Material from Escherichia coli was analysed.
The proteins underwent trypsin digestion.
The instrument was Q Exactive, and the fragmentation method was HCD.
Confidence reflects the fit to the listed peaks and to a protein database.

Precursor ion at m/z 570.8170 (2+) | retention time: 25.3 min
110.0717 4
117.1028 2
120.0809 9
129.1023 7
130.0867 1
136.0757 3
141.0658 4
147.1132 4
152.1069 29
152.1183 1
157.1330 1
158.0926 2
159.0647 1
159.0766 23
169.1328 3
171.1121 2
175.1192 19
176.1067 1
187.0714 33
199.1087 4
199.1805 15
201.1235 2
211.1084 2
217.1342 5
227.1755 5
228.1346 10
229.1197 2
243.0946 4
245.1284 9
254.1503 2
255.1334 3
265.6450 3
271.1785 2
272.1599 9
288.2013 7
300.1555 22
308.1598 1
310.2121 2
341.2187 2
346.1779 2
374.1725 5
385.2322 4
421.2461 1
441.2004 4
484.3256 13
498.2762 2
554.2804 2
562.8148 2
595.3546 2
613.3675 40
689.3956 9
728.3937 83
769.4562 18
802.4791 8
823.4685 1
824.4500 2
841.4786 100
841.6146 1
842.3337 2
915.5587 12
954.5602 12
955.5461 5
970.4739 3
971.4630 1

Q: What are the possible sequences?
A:
* DAILDEK(cr)IR (prob. 99%)

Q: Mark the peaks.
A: 175.1192 [y1], 288.2013 [y2], 484.3256 [y3], 613.3675 [y4], 728.3937 [y5], 841.4786 [y6], 421.2461 [y6^2], 954.5602 [y7], 187.0714 [b2], 300.1555 [b3], 158.0926 [y1-17], 271.1785 [y2-17], 595.3546 [y4-18], 823.4685 [y6-18], 824.4500 [y6-17], 159.0766 [a2], 272.1599 [a3], 199.1805 [internal-IL-28], 201.1235 [internal-LD-28], 227.1755 [internal-IL], 229.1197 [internal-LD], 310.2121 [internal-K(cr)I], 441.2004 [internal-DEK(cr)], 554.2804 [internal-LDEK(cr)]

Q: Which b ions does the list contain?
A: b2 and b3.

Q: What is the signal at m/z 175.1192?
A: The ion y1 accounts for m/z 175.1192: the last residue (R), charge 1+.

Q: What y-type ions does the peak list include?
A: y1, y2, y3, y4, y5, y6 and y7.

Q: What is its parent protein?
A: Mannitol-1-phosphate 5-dehydrogenase (mtlD, Q8XDG9), residues 237 to 245.